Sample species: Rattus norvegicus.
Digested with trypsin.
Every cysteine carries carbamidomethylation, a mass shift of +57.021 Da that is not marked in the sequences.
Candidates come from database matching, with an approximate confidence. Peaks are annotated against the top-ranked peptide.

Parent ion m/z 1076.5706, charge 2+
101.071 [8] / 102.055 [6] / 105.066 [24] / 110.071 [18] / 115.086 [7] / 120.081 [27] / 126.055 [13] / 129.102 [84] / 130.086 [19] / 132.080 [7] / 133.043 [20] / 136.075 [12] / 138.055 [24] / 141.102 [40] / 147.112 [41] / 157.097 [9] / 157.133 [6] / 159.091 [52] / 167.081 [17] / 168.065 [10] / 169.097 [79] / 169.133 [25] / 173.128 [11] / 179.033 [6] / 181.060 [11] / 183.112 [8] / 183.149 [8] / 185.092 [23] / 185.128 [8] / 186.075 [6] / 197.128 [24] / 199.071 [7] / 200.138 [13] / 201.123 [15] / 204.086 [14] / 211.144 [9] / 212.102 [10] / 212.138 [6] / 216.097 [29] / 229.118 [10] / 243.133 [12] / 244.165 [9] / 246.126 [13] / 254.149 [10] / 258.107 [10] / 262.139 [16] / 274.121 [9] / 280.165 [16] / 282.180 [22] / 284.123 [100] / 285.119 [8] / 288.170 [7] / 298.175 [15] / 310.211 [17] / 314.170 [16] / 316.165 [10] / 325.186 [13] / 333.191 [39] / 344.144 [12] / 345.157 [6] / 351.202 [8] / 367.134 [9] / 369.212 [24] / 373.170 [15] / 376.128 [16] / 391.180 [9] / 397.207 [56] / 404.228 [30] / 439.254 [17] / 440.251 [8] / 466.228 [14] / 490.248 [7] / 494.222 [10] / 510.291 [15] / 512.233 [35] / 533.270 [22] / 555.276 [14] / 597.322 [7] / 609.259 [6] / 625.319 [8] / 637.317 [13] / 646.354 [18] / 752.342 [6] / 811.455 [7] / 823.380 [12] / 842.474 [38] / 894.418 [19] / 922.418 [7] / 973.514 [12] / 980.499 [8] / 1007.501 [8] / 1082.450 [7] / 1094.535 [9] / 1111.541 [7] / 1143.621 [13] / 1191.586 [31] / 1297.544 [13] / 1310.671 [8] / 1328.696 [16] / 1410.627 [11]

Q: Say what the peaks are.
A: 101.07 -> imm(Q), 102.06 -> imm(E), 129.10 -> y1-H2O, 130.09 -> y1-NH3, 147.11 -> y1, 159.09 -> imm(W), 183.11 -> b2-NH3, 200.14 -> b2, 280.17 -> b3-NH3, 282.18 -> internal PAL, 310.21 -> internal PVL, 314.17 -> internal LEA, 316.17 -> y2-NH3, 333.19 -> y2, 344.14 -> internal LDD, 351.20 -> b4-NH3, 397.21 -> internal PALD, 404.23 -> y3, 439.25 -> internal PVLE, 510.29 -> internal PVLEA, 512.23 -> internal PALDD, 533.27 -> y4, 625.32 -> internal PALDDL, 646.35 -> y5, 842.47 -> y7, 973.51 -> y8, 1143.62 -> y10, 1310.67 -> b13, 1328.70 -> y12

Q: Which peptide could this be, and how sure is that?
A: AKPALDDLGQGLMPVLEAWK
Match probability: 0.99

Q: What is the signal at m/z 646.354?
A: The ion y5 accounts for m/z 646.354: the last 5 residues (LEAWK), charge 1+.

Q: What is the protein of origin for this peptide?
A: Apolipoprotein A-I (Apoa1, P04639), residues 224 to 243.

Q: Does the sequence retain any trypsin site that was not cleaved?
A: No site was missed.

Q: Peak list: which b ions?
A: b2 and b13.